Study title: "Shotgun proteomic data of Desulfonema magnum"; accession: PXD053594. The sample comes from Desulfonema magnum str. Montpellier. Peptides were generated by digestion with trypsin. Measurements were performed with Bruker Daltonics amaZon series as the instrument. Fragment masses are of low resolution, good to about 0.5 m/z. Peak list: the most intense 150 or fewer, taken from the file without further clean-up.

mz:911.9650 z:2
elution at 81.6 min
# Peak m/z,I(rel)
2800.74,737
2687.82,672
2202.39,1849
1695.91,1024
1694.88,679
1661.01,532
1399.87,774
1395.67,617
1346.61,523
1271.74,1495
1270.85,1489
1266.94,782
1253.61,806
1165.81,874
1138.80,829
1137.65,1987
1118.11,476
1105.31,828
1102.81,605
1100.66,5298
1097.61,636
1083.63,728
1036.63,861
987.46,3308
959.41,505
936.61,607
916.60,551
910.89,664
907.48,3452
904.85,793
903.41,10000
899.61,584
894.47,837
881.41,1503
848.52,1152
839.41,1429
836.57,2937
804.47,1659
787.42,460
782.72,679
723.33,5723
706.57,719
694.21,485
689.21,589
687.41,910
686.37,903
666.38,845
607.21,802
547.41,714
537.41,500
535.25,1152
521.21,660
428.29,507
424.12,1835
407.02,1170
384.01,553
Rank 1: KGEIEETEAIGLENYK
ID confidence: 0.99
Molecular formula: C79H127N19O30
Precursor error: +8.7 ppm
Intensity explained: 66%
Bond coverage: 10 of 15
From protein: Uncharacterized protein (dnm_037780, A0A975BLP5)
Protein positions: 135-150
Organism: Desulfonema magnum
Identified fragments: y3 at 424.12, b4 at 428.29, y4-H2O at 535.25, y5 at 666.38, b6 at 686.37, y6-NH3 at 706.57, y6 at 723.33, b7 at 787.42, y7 at 836.57, b8-NH3 at 899.61, precursor-H2O++ at 903.41, y8 at 907.48, b8 at 916.60, a9 at 959.41, b9 at 987.46, y9 at 1036.63, b10-NH3 at 1083.63, b10 at 1100.66, y10 at 1137.65, y10 isotope at 1138.80, b12-NH3 at 1253.61, b12 at 1270.85, b12 isotope at 1271.74, y12 at 1395.67, b13 at 1399.87, y15 at 1694.88